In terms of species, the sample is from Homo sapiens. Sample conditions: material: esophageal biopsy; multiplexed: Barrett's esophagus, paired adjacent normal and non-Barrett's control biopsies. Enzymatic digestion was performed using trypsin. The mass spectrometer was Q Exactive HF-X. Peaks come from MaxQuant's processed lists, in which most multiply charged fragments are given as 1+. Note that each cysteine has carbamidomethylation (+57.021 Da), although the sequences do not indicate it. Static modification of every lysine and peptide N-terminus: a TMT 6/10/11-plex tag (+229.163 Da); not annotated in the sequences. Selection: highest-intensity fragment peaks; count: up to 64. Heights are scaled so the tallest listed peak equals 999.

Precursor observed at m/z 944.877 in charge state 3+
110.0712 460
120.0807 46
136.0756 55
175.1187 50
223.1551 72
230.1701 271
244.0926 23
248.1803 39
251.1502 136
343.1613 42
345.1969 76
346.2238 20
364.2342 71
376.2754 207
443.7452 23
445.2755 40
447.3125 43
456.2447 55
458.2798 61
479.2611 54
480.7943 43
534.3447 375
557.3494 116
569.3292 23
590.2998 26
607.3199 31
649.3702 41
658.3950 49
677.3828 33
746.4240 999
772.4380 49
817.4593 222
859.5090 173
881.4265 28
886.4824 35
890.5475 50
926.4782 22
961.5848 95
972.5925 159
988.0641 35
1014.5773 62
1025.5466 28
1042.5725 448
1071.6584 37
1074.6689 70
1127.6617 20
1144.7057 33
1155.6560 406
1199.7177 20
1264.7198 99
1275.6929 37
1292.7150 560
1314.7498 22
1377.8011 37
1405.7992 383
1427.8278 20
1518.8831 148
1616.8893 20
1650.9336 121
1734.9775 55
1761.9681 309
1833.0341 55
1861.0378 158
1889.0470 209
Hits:
  DIVTNNGVIHLIDQVLIPDSAK (high, 99%)
Modified residues: only the fixed ones
Chemical formula: C121[13C]8H216N30[15N]2O38
Monoisotopic mass: 2831.6162 Da
Matched intensity: 86%
Bonds covered: 20 of 21
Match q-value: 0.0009
Protein match: Periostin (POSTN, Q15063)
Residues: 350-371
Residues whose order the peaks leave open: G7-V8
What each peak is: y1 = 376.2754, y2 = 447.3125, y3 = 534.3447, y4 = 649.3702, y5 = 746.4240, y6 = 859.5090, y7 = 972.5925, y8 = 1071.6584, y9 = 1199.7177, y10 = 1314.7498, y11 = 1427.8278, b1 = 345.1969, b2 = 458.2798, b3 = 557.3494, b4 = 658.3950, b5 = 772.4380, b6 = 886.4824, b8 = 1042.5725, b9 = 1155.6560, b10 = 1292.7150, b11 = 1405.7992, b12 = 1518.8831, b13²⁺ = 817.4593, b14 = 1761.9681, b15 = 1861.0378, b7-NH3 = 926.4782, b8-NH3 = 1025.5466, b10-NH3 = 1275.6929, b13-NH3 = 1616.8893, a8 = 1014.5773, a9 = 1127.6617, a10 = 1264.7198, a11 = 1377.8011, a15 = 1833.0341, int. IH-CO = 223.1551, int. DQ = 244.0926, int. IH = 251.1502, int. DQV = 343.1613, int. IHL = 364.2342, int. IDQV = 456.2447, int. HLID = 479.2611, immonium H = 110.0712, cleaved tag = 230.1701